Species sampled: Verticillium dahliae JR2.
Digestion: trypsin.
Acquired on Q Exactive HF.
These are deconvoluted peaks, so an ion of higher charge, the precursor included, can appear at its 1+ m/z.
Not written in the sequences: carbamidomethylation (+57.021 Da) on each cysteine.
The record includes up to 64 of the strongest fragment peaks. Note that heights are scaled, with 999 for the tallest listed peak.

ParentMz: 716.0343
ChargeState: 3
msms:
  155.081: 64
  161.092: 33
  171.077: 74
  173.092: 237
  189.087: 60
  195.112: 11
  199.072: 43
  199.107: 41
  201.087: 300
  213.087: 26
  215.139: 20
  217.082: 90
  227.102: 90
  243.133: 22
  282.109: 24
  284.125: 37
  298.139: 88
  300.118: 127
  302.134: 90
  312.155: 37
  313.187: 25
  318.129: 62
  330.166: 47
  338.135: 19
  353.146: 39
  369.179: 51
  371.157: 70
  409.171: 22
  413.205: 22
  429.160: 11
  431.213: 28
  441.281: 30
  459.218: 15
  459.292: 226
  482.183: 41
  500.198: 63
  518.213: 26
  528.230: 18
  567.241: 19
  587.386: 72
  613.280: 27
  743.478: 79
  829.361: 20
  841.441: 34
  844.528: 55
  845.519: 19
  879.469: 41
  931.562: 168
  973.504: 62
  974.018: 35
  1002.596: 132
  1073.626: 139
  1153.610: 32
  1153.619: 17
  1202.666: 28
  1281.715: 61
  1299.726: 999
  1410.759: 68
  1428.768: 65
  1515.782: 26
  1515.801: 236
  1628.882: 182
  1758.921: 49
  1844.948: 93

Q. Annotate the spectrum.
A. 459.29 y4, 587.39 y5 +K, 743.48 y7 +GV, 844.53 y8 +T, 931.56 y9 +S, 1002.60 y10 +A, 1073.63 y11 +A, 1202.67 y12 +E, 1299.73 y13 +P, 1428.77 y14 +E, 1515.80 y15 +S, 1628.88 y16 +L, 879.47 y17++ +E, 1844.95 y18 +S, 973.50 y19++ +T, 201.09 b2 +AE, 302.13 b3 +T, 518.21 b5 +SE, 441.28 y4-H2O, 1281.72 y13-H2O, 1410.76 y14-H2O, 284.13 b3-H2O, 371.16 b4-H2O, 500.20 b5-H2O, 613.28 b6-H2O, 829.36 b8-H2O, 173.09 a2, 161.09 int(TS-CO), 171.08 int(TS-H2O), 189.09 int(TS), 199.07 int(SE-H2O), 199.11 int(EP-CO), 215.14 int(EL-CO), 217.08 int(SE), 227.10 int(EP), 243.13 int(EL), 298.14 int(PEA), 300.12 int(ETS-H2O), 312.16 int(SEL-H2O), 313.19 int(KPS), 318.13 int(ETS), 330.17 int(SEL), 369.18 int(PEAA), 431.21 int(TSEL)

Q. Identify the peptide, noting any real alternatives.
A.
1. AETSELSEPEAASTGVKPSKK - secure

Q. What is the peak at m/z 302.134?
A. m/z 302.134 is due to b3, that is, the first 3 residues (AET), charge 1+.

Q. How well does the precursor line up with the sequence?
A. Calculated m/z: 716.0340; error: +0.4 ppm.